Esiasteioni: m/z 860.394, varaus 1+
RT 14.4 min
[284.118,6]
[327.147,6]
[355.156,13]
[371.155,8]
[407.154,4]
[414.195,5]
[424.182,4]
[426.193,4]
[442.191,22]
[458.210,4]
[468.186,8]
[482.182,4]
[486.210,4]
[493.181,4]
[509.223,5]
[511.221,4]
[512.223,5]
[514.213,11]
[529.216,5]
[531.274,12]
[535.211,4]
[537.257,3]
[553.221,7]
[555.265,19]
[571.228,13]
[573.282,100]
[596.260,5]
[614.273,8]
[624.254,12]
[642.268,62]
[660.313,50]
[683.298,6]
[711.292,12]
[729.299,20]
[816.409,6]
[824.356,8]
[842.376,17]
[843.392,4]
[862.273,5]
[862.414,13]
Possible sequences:
* AESPEGASL: 90%
* AESPGAESL: 5%
The evidence is split between these peptides.
PTMs: none | Explained intensity: 72% | Backbone bonds with an ion: 6 of 8 | Neutral mass: 859.387 Da | Order not shown by the fragments: A1-E2, P4-E5
Marked peaks, taking the likeliest candidate: 573.282: y6+, 642.268: b7+, 660.313: y7+, 442.191: internal PEGAS, 729.299: b8+, 842.376: parent-H2O+, 355.156: internal PEGA, 571.228: b6+, 711.292: b8-H2O+, 624.254: b7-H2O+, 514.213: b5+, 614.273: a7+, 371.155: internal SPEG, 553.221: b6-H2O+, 284.118: internal PEG, 843.392: parent-H2O+ 13C, 486.210: a5+

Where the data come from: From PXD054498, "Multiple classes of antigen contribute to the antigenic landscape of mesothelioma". The origin of the sample is Homo sapiens. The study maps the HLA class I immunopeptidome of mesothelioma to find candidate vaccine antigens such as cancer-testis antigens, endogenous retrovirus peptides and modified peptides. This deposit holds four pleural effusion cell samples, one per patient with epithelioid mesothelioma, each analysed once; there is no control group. Conditions of this sample: material: pleural effusion cells; clinical group: epithelioid malignant pleural mesothelioma; extract: HLA class I peptides (W6/32 immunoprecipitation). The experiment did not involve protease digestion of the sample. The data come from Bruker Daltonics timsTOF series.